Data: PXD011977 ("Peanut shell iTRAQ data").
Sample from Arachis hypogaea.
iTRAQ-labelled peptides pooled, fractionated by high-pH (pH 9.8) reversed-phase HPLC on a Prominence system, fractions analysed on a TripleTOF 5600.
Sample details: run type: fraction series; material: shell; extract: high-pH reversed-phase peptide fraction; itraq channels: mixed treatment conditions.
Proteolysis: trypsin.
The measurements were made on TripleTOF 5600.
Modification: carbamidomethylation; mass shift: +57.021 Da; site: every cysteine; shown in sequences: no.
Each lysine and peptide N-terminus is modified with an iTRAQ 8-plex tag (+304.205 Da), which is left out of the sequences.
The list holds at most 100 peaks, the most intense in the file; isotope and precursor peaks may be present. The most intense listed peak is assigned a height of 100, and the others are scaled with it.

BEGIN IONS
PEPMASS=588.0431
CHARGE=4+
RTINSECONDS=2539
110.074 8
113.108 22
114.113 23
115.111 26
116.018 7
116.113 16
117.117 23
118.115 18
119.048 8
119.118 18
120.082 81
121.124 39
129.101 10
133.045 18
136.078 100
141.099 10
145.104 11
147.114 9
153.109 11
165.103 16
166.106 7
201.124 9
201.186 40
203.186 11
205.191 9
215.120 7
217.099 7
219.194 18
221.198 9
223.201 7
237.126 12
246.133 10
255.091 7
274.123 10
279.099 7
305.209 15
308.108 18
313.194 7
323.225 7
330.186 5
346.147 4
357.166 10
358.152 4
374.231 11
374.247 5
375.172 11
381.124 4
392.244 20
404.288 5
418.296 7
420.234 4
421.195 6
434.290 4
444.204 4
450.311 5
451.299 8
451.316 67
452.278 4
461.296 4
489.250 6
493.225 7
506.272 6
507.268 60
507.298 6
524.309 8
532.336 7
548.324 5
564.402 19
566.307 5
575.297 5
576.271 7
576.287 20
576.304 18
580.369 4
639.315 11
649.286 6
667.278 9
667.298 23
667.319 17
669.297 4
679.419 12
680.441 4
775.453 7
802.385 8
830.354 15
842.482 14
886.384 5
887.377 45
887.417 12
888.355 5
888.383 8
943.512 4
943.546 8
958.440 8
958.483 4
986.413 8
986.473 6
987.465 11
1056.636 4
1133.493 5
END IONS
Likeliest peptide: SDCYGVFCLTYDLK
Match confidence: near certain, 99%
Modifications: only the fixed ones
Precursor mass error: -8.9 ppm
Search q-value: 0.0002
Interpreted peaks:
* 113.108 = reporter
* 114.113 = reporter
* 115.111 = reporter
* 116.113 = reporter
* 117.117 = reporter
* 118.115 = reporter
* 119.118 = reporter
* 136.078 = immonium Y
* 305.209 = intact tag
* 381.124 = int(CYG)
* 392.244 = b1
* 434.290 = y1-NH3
* 451.316 = y1
* 489.250 = b2-H2O
* 493.225 = int(LTYD)
* 507.268 = b2
* 564.402 = y2
* 639.315 = a3
* 649.286 = b3-H2O
* 667.298 = b3
* 679.419 = y3
* 830.354 = b4
* 842.482 = y4
* 887.377 = b5
* 888.383 = b5 13C
* 943.546 = y5
* 1056.636 = y6